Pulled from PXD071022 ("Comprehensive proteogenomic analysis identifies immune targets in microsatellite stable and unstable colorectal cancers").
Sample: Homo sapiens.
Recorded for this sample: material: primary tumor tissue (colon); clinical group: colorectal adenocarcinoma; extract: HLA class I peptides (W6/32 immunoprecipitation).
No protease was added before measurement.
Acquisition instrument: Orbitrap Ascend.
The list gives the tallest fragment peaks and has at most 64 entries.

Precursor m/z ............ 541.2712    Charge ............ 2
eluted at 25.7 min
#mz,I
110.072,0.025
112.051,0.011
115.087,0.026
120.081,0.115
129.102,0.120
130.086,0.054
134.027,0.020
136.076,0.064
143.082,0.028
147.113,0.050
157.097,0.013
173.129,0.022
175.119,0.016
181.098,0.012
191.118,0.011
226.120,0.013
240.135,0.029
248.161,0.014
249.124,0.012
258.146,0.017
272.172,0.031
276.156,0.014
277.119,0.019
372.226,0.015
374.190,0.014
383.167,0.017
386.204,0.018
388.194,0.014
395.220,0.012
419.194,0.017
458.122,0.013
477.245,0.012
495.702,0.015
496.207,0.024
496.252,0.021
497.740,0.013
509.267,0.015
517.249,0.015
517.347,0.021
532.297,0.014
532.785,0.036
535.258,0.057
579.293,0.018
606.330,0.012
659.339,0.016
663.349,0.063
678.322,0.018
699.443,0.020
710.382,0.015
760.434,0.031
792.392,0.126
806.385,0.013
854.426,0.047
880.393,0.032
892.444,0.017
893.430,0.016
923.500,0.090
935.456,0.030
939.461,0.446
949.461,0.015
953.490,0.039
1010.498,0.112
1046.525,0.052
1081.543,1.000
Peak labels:
a2 115.09
immonium F 120.08
y1-18 129.10
y1-17 130.09
b2 143.08
y1 147.11
y2-18 258.15
y2 276.16
y3-18 386.20
b4 419.19
y4-18 517.25
y4 535.26
y5 663.35
b6 678.32
y6 792.39
b7 806.39
y7 939.46
y8 1010.50
p 1081.54
Hits: {"AAFEKMQEK": 0.99}
Mods: none | Molecular formula: C47H76N12O15S | Monoisotopic mass: 1080.5274 Da | Mass error: +0.4 ppm | Share of listed intensity explained: 69% | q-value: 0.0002 | Protein match: Protein FAM32A (FAM32A, Q9Y421) | Species: Homo sapiens
Looks chimeric with: GTYQDRLTK [z=2] - y2 248.16, y4 517.35, y6 760.43, y7 923.50, b8 935.46